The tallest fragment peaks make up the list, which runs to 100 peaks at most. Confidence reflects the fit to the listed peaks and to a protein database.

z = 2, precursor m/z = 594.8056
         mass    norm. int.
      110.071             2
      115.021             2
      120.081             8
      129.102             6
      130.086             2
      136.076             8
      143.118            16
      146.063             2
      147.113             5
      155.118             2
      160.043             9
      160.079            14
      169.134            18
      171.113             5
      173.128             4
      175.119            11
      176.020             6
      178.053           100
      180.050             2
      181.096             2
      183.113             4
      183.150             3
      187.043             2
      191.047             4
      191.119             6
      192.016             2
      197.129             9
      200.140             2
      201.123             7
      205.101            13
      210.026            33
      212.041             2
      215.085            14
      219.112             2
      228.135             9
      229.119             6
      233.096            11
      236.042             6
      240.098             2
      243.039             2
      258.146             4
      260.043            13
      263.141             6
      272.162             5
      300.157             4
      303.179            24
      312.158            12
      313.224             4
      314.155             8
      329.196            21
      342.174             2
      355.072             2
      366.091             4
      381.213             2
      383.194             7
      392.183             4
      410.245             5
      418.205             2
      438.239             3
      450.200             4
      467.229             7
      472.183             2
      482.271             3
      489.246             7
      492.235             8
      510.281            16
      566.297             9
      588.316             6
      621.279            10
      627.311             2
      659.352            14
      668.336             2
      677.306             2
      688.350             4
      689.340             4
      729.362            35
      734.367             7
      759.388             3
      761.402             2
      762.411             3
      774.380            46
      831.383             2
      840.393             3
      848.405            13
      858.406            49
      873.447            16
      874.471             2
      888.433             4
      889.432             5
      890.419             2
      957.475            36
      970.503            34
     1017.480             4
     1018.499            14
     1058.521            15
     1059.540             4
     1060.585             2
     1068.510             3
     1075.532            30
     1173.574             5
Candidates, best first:
1) FAPVDAVADQR, secure, 99%
Modified residues: none
Elemental formula: C52H81N15O17
Precursor mass error: +2.7 ppm
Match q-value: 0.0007
Source protein: Ribosomal oxygenase 1 (Riox1, Q9JJF3)
Peptide ends: one end was not made by the enzyme
Order not shown by the fragments: F1-A2
What each peak is:
175.119	y1 +R
303.179	y2 +Q
418.205	y3 +D
489.246	y4 +A
588.316	y5 +V
659.352	y6 +A
774.380	y7 +D
873.447	y8 +V
970.503	y9 +P
219.112	b2 +FA
191.119	a2
120.081	imm. F

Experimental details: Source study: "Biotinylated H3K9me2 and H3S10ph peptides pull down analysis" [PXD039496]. Sample organism: Mus musculus. Sample conditions: strain: EGFP-SSC cell line; material: spermatogonial stem cell lysate; treatment: H3S10ph peptide bait; time: 48 h differentiation co-culture; extract: biotin-streptavidin peptide pull-down, on-bead digest. Digestion: trypsin. Spectra from Orbitrap Fusion Lumos. Note that fragments of known charge are reported as if singly charged.